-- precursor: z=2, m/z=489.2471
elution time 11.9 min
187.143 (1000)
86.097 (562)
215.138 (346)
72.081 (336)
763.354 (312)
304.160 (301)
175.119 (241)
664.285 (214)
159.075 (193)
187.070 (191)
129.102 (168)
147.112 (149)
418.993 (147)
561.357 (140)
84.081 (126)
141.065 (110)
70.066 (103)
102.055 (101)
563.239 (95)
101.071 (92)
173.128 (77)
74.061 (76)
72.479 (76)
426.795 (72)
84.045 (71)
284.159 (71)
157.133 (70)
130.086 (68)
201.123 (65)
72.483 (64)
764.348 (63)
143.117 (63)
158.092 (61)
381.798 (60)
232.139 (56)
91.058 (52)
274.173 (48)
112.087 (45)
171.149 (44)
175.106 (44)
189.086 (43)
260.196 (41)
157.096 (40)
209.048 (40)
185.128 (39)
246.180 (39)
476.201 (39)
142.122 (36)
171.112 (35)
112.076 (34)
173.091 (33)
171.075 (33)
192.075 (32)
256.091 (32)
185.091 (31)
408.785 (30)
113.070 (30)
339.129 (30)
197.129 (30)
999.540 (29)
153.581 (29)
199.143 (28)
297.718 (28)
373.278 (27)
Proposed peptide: TIVTSGDER (99%)
Modified residues: none | Mass error: -3.0 ppm | Matched intensity: 57% | Bonds covered: 5 of 8 | Organism: Nitrospira moscoviensis | Termini: one end was not made by the enzyme | Stretches of unproven order: T1-I2, S5-D7
Assigned peaks:
- 175.119: y1
- 304.160: y2
- 563.239: y5
- 664.285: y6
- 763.354: y7
- 215.138: b2
- 158.092: y1-NH3
- 197.129: b2-H2O
- 74.061: a1
- 187.143: a2
- 171.075: internal TS-H2O
- 173.128: internal VT-CO
- 189.086: internal TS
- 201.123: internal VT
- 72.081: imm(V)
- 84.045: imm(E-H2O)
- 86.097: imm(L/I)
- 102.055: imm(E)
- 112.087: imm(R-NH3)

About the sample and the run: Sample: Nitrospira moscoviensis. Sample details: run type: fraction series; strain: M-1; genome: NZ_CP011801.1; material: cells; medium: NOB mineral salts medium with nitrite; setting: membrane bioreactor, steady state; extract: soluble protein fraction, high pH reversed-phase fractionated; fraction: high pH fraction 1. Digested with trypsin. What were the spectra measured on? Q Exactive.